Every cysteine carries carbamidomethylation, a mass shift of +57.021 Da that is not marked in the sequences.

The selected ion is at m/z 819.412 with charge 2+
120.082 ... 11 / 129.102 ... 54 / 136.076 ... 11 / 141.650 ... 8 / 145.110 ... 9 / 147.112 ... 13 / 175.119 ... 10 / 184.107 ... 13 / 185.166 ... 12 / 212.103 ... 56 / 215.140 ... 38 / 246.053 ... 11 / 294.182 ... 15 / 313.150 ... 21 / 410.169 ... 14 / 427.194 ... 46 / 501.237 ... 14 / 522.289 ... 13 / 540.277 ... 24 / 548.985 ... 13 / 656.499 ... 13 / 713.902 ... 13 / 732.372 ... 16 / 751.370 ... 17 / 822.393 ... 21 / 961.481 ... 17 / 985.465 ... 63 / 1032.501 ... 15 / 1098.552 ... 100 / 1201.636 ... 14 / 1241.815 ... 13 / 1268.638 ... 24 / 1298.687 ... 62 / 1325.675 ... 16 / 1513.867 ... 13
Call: PNTNILYANDEVFK (high)
Modifications: none
Matched intensity: 62%
Bonds covered: 10 of 13
From protein: transketolase (LOC113499721, A0A7E5W6G7)
Observed mass: 1636.809 Da
Order not shown by the fragments: P1-N2, N9-D10, E11-V12
Matched peaks:
imm. F	120.082
y1-H2O	129.102
imm. Y	136.076
y1	147.112
a2	184.107
b2	212.103
y2	294.182
b3	313.150
b4-NH3	410.169
b4	427.194
y4	522.289
b5	540.277
y6	751.370
y7	822.393
y8	985.465
y9	1098.552
y11	1325.675

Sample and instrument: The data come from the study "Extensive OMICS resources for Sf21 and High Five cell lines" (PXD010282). Organisms in this study: Spodoptera frugiperda and Trichoplusia ni. Sample conditions: strain: High Five; material: cells; extract: tryptic peptides, high pH reversed-phase prefractionated; method: MaxQuant Andromeda peak list, HCD FTMS. Proteins were digested with trypsin. Peaks come from MaxQuant's processed lists, in which most multiply charged fragments are given as 1+.